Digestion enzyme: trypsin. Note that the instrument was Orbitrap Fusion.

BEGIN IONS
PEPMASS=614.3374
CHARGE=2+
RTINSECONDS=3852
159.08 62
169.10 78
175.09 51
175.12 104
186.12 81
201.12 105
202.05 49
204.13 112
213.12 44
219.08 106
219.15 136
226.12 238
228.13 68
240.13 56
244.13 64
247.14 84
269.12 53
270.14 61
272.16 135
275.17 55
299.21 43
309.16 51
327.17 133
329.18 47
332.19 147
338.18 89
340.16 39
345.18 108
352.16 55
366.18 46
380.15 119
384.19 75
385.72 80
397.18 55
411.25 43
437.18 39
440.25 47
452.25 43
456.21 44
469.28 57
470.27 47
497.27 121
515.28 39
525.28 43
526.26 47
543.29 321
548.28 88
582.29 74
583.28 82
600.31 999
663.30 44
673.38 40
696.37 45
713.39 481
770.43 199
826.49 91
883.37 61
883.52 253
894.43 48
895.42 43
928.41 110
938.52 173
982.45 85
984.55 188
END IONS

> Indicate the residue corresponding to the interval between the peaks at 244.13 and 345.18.
The residue mass of threonine (T) is 101.05, which matches the gap of 101.05.

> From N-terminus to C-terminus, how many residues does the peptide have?
It contains 14 residues.

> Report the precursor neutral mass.
Multiplying (m/z − 1.00728) by 2 gives a neutral mass of 1226.660 Da.

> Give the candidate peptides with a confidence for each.
* GSVTGLIGPNGAGK (99%)

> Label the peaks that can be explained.
159.08 [int(TG)], 186.12 [y2-H2O+], 201.12 [int(VT)], 204.13 [y2+], 226.12 [b3-H2O+], 244.13 [b3+], 269.12 [int(GPN)], 272.16 [int(TGL)], 275.17 [y3+], 327.17 [b4-H2O+], 332.19 [y4+], 340.16 [int(PNGA)], 345.18 [b4+], 384.19 [b5-H2O+], 397.18 [int(PNGAG)], 497.27 [b6-H2O+], 515.28 [b6+], 526.26 [y6-NH3+], 543.29 [y6+], 583.28 [y7-NH3+], 600.31 [y7+], 696.37 [y8-NH3+], 713.39 [y8+], 984.55 [y11+]
Probable second peptide in the scan: MAQDPATGEPAPYVHVR (3+), giving 175.12 [y1+], 411.25 [y3+], 673.38 [y5+], 770.43 [y6+], 938.52 [y8+]